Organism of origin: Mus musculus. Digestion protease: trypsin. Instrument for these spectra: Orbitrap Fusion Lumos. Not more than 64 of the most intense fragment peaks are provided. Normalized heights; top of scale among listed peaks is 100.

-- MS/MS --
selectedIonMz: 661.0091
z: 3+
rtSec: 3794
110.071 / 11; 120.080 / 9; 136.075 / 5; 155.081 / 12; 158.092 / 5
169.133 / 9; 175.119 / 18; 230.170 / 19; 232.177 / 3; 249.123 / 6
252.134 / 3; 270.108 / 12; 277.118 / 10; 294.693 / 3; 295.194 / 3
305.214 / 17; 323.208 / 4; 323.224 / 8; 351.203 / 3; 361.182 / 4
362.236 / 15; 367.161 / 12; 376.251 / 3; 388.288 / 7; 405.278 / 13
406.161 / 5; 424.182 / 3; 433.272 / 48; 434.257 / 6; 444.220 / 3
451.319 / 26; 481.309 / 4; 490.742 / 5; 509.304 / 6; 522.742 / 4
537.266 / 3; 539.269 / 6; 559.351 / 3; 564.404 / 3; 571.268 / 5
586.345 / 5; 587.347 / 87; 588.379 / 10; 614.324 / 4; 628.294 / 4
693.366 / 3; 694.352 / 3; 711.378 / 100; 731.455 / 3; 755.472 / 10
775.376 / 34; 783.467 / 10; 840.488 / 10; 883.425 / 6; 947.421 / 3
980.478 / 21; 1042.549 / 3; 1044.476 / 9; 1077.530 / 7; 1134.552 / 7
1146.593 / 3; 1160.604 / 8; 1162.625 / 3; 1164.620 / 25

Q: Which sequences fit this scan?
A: [TMTpro]-GAPGPVGPPGDPGLM[Oxidation]GER
Posterior probability: 99%

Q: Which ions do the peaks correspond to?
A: 158.092 -> y1-NH3, 175.119 -> y1, 252.134 -> internal PGP, 270.108 -> internal PGD, 305.214 -> tag ion, 351.203 -> internal PGPV, 361.182 -> y3, 362.236 -> b1, 367.161 -> internal PPGD, 405.278 -> a2, 424.182 -> internal PGDPG, 433.272 -> b2, 444.220 -> y4-CH4SO, 490.742 -> y10-CH4SO^2+, 522.742 -> y10^2+, 537.266 -> internal PGDPGL, 539.269 -> y11-CH4SO^2+, 559.351 -> a4, 571.268 -> y11^2+, 587.347 -> b4, 614.324 -> y6-CH4SO, 711.378 -> y7-CH4SO, 755.472 -> a6, 775.376 -> y7, 783.467 -> b6, 840.488 -> b7, 883.425 -> y9-CH4SO, 947.421 -> y9, 980.478 -> y10-CH4SO, 1044.476 -> y10, 1077.530 -> y11-CH4SO, 1134.552 -> y12-CH4SO

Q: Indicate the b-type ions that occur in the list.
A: b1, b2, b4, b6 and b7.

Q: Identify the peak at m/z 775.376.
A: m/z 775.376, ion y7, the last 7 residues (PGLMGER), charge 1+.